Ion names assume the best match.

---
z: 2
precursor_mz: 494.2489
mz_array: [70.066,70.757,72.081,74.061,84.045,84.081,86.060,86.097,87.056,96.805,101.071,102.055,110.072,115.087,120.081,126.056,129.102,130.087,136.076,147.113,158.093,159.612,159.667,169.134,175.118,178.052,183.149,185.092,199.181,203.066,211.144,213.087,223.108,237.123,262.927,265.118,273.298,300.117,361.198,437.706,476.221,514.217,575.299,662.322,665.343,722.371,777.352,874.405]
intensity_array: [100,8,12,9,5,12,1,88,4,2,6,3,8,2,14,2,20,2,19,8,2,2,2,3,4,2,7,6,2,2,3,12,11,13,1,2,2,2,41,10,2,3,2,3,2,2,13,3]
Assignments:
70.066  P immonium
86.097  L/I immonium
361.198  y(2)
777.352  y(6)
213.087  PD internal
72.081  V immonium
437.706  y(7)(2+)
183.149  a(2)
185.092  PD-CO internal
175.118  y(1)
874.405  y(7)
662.322  y(5)
514.217  PDSVD internal
211.144  b(2)
476.221  y(3)
300.117  PDS internal
575.299  y(4)
203.066  DS internal
158.093  y(1)-NH3
Top candidate: LPDSVDWR
How sure: very high
PTMs: none; Elemental formula: C44H66N12O14; Theoretical neutral mass: 986.4821 Da; Error: +1.1 ppm; Share of listed intensity explained: 65%; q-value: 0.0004; Protein: Cathepsin S (CTSS, P25774); Residues: 115-122; Taxon: Homo sapiens; Specificity: one end was not made by the enzyme; Order taken from the database: none

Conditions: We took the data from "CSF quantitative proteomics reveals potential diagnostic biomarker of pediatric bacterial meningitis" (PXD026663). The sample analysed here came from Homo sapiens. CSF 50 ul, RapigestSF denaturation, DTT reduction, IAM alkylation, overnight trypsin digestion, desalting; nanoLC (EASY-nLC 1000) Q Exactive Plus, 120 min gradient, DDA HCD. Peptides were generated by digestion with trypsin. The peak lists were processed by MaxQuant, which moves fragments of known charge to their 1+ m/z.